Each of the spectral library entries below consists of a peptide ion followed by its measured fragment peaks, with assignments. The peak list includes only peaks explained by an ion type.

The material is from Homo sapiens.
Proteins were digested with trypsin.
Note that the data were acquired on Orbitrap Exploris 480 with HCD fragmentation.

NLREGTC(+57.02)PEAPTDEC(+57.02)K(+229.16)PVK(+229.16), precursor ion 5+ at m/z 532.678
133.043	490	imm. C(cam)
171.112	90	internal PT-CO
199.107	243	internal PT
200.139	147	a2
227.102	433	internal PE
230.170	901	intact tag
286.702	245	y3(2+)
298.140	239	internal PEA
314.134	118	internal PTD
376.275	679	y1
465.331	265	y4(2+)
475.344	244	y2
545.346	285	y5(2+)
572.397	999	y3
609.869	201	y6(2+)
610.374	216	y6(2+)+i
643.353	98	a6
653.338	191	b6-H2O
667.382	187	y7(2+)
671.348	275	b6
717.906	90	y8(2+)
766.431	153	y9(2+)
803.380	142	a7
831.376	389	b7
1057.474	154	b9
1128.512	153	b10
Reliability: 99%

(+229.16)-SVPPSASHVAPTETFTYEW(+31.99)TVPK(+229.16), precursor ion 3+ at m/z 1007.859
110.071	728	imm. H
230.170	134	intact tag
317.202	107	b1
376.275	90	y1
388.275	67	a2
416.271	307	b2
473.328	999	y2
487.766	246	b8-H2O(2+)
496.772	425	b8(2+)
546.305	211	b9(2+)
572.400	82	y3
577.274	57	internal PPSASH
581.824	190	b10(2+)
673.445	62	y4
697.410	57	b5
768.443	162	b6
786.915	45	b14-H2O(2+)
837.466	184	b7-H2O
855.477	596	b7
874.487	56	y5-NH3
891.519	67	y5
910.969	48	b16-H2O(2+)
964.546	44	a8
992.536	171	b8
1020.552	81	y6
1063.609	50	a9
1091.602	113	b9
1162.639	113	b10
1183.617	81	y7
1284.662	60	y8
Reliability: 90%

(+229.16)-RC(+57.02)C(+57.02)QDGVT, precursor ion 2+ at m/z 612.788
120.065	122	y1
230.171	58	intact tag
417.699	55	b4(2+)
466.700	60	b5-NH3(2+)
475.212	999	b5(2+)
495.209	57	b6-NH3(2+)
503.723	593	b6(2+)
529.276	99	b2-NH3
546.303	54	b2
553.256	137	b7(2+)
604.275	49	precursor-NH3(2+)
689.308	90	b3-NH3
932.387	76	b5-NH3
949.417	136	b5
989.411	180	b6-NH3
1006.440	191	b6
Reliability: 98%

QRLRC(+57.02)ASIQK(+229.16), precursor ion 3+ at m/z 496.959
133.043	48	imm. C(cam)
230.170	999	intact tag
357.694	86	b5(2+)
376.275	569	y1
393.212	66	b6(2+)
427.723	192	b7-H2O(2+)
436.727	71	b7(2+)
486.320	48	y2-H2O
487.308	188	y2-NH3
504.333	214	y2
600.390	51	y3-NH3
617.417	58	y3
854.435	82	b7-H2O
Reliability: 99%

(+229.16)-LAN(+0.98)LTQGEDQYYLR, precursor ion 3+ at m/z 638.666
136.076	231	imm. Y
175.119	221	y1
230.170	721	intact tag
288.203	71	y2
343.252	100	b1
451.266	84	y3
501.328	81	a3
529.318	999	b3
614.328	114	y4
642.400	266	b4
725.437	111	b5-H2O
742.397	183	y5
743.446	72	b5
857.426	139	y6
986.464	95	y7
1043.476	224	y8
Reliability: 98%

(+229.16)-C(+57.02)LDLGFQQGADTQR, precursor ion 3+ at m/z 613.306
120.081	999	imm. F
175.119	250	y1
230.170	735	intact tag
276.136	65	internal FQ
379.180	82	y7-H2O(2+)
390.202	124	b1
404.226	210	y3
503.289	80	b2
519.253	104	y4
618.310	660	b3
647.307	380	y6
731.396	125	b4
758.351	103	y7-NH3
775.375	189	y7
788.420	531	b5
Reliability: 99%